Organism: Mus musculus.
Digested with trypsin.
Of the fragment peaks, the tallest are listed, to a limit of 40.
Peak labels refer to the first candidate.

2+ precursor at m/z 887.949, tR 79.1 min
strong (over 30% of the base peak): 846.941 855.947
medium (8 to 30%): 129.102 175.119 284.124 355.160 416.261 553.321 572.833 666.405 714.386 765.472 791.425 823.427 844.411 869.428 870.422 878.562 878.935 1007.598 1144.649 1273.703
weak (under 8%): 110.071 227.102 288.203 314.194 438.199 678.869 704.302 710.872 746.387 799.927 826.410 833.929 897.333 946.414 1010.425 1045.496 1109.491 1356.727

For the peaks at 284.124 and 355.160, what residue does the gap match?
Delta = 71.036; match: alanine (A) (residue mass 71.037).

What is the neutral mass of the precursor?
The value is 1773.883 Da, the product of (m/z − 1.00728) and 2.

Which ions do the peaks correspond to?
| m/z | ion |
|---|---|
| 175.12 | y(1) +R |
| 288.20 | y(2) +L |
| 416.26 | y(3) +Q |
| 553.32 | y(4) +H |
| 666.41 | y(5) +L |
| 765.47 | y(6) +V |
| 878.56 | y(7) +L |
| 1007.60 | y(8) +E |
| 1144.65 | y(9) +H |
| 572.83 | y(9)++ |
| 1273.70 | y(10) +E |
| 710.87 | y(11)++ +M(ox) |
| 746.39 | y(12)++ +A |
| 823.43 | y(14)++ +PG |
| 227.10 | b(2) +(fo)-TP |
| 284.12 | b(3) +G |
| 355.16 | b(4) +A |
| 897.33 | b(8) |
| 1010.43 | b(9) +L |
| 1109.49 | b(10) +V |
| 678.87 | y(11)-CH4SO++ |
| 714.39 | y(12)-CH4SO++ |
| 791.43 | y(14)-CH4SO++ |
| 438.20 | b(5)-CH4SO |
| 704.30 | b(7)-CH4SO |
| 1045.50 | b(10)-CH4SO |
| 855.95 | precursor-CH4SO++ |
| 878.94 | precursor-H2O++ |
| 110.07 | imm. H |

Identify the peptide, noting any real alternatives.
1. (fo)-TPGAM(ox)EHELVLHQLR, 85%
2. T(fo)PGAM(ox)EHELVLHQLR, 5%
The doubt is over which residue is modified.